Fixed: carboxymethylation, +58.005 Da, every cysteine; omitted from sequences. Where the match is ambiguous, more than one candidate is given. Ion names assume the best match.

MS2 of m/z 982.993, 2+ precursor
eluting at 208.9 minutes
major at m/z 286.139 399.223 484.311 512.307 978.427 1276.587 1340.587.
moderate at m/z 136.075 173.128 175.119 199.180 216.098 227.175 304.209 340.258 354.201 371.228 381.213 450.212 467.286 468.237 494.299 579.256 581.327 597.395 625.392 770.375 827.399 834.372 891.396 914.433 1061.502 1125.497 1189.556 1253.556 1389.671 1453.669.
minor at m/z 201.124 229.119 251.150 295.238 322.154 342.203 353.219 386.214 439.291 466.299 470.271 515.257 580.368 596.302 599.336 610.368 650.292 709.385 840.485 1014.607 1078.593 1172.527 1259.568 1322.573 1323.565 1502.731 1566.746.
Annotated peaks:
  175.119 y(1) +R
  322.154 y(2) +M(+15.99)
  450.212 y(3) +Q
  579.256 y(4) +E
  650.292 y(5) +A
  834.372 y(7) +PS
  891.396 y(8) +G
  978.427 y(9) +S
  1125.497 y(10) +F
  1253.556 y(11) +Q
  1340.587 y(12) +S
  1453.669 y(13) +I
  1566.746 y(14) +L
  286.139 b(3) +LGD
  399.223 b(4) +L
  512.307 b(5) +L
  625.392 b(6) +I
  840.485 b(8) +SQ
  386.214 y(3)-CH4SO
  515.257 y(4)-CH4SO
  770.375 y(7)-CH4SO
  827.399 y(8)-CH4SO
  914.433 y(9)-CH4SO
  1061.502 y(10)-CH4SO
  1189.556 y(11)-CH4SO
  1276.587 y(12)-CH4SO
  1322.573 y(12)-H2O
  1323.565 y(12)-NH3
  1389.671 y(13)-CH4SO
  381.213 b(4)-H2O
  494.299 b(5)-H2O
  371.228 a(4)
  484.311 a(5)
  597.395 a(6)
  173.128 int(IS-CO)
  199.180 int(LL-CO)
  201.124 int(IS)
  216.098 int(SQ)
  227.175 int(LL)
  229.119 int(DL)
  340.258 int(LLI)
  342.203 int(DLL)
Call: LGDLLISQFSGPSAEQM(+15.99)R
Conf.: 99%
Mods: oxidation on M17
Formula: C84H137N23O29S
Theoretical neutral mass: 1963.9673 Da
Cleavages seen: 14 of 17
From protein: Rho guanine nucleotide exchange factor 2 (ARHGEF2, F7IDW5)
Protein positions: 459-476
Neutral mass: 1963.971 Da

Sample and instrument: Species listed for the study: Callithrix jacchus and Mus musculus. Conditions of this sample: health: normal; time: adult; extract: postsynaptic density fraction. Digestion of the proteins employed trypsin. Measured on Q Exactive HF-X (HCD).